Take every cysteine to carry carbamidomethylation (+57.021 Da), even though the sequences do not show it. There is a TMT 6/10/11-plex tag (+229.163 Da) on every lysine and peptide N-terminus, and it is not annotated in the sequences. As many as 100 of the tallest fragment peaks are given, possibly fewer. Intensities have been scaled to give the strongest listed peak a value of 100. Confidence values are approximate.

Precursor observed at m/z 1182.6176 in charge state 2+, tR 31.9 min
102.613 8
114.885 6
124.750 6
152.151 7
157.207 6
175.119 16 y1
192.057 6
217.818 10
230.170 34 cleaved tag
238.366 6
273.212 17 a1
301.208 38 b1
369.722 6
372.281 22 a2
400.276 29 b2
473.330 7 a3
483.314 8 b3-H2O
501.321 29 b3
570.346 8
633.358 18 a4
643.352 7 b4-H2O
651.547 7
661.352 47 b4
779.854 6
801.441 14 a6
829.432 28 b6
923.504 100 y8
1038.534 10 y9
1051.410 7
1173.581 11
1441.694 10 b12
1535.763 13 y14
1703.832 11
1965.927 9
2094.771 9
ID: AVTCPAPTGIEN(+0.98)GFLNFAVR
Confidence: high
Modifications: deamidation on N12 | Molecular formula: C103[13C]4H167N26[15N]O31S | Cleavages seen: 8 of 19 | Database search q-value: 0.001 | Protein match: Beta-2-glycoprotein 1 (APOH, A0A8V1AKW2) | Location: 226-245 | Protein's organism: Gallus gallus | Order taken from the database: P5-A6, P7-E11, G13-V19

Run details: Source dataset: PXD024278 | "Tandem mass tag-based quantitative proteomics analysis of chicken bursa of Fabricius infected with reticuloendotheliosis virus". The material is from Gallus gallus. Experimental condition: strain: specific-pathogen-free chicken; material: bursa of Fabricius; fraction: 5. Digested with trypsin. Instrument and fragmentation method: Q Exactive Plus, HCD.